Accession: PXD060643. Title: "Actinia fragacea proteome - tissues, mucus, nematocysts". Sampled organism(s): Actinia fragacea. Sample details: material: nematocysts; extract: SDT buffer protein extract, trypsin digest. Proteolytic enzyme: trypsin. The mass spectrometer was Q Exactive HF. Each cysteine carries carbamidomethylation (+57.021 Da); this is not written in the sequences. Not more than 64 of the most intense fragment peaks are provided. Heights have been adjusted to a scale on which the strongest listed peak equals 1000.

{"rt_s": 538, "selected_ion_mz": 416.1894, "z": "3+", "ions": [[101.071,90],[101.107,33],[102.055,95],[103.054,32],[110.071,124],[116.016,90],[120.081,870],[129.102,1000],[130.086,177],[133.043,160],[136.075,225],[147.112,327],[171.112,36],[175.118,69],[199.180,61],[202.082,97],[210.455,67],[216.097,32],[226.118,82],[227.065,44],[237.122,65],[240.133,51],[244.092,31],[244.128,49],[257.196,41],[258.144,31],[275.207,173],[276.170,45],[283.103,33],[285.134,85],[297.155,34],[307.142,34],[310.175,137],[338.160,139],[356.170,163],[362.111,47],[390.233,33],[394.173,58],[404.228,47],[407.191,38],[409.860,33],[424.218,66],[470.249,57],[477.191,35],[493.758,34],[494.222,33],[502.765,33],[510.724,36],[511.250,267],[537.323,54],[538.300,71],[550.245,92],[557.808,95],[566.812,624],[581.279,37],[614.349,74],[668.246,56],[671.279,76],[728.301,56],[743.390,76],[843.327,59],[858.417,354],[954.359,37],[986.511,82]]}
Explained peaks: y(1) at 147.112, y(2) at 310.175, y(3) at 424.218, y(4) at 511.250, y(5) at 671.279, y(6) at 728.301, y(7) at 843.327, y(9)++ at 550.245, b(2) at 276.170, b(3) at 404.228, y(1)-H2O at 129.102, y(1)-NH3 at 130.086, y(3)-NH3 at 407.191, y(4)-NH3 at 494.222, y(8)-NH3 at 954.359, y(8)-H2O++ at 477.191, CSN internal at 362.111, imm(Q) at 101.071, imm(K) at 101.107, imm(F) at 120.081, imm(C(cam)) at 133.043, imm(Y) at 136.075
Potential peptides: {"FKQDGCSNYK": "99%"}
Mods: only the fixed ones
Mass error: +1.2 ppm
Precursor neutral mass: 1245.546 Da
Order taken from the database: none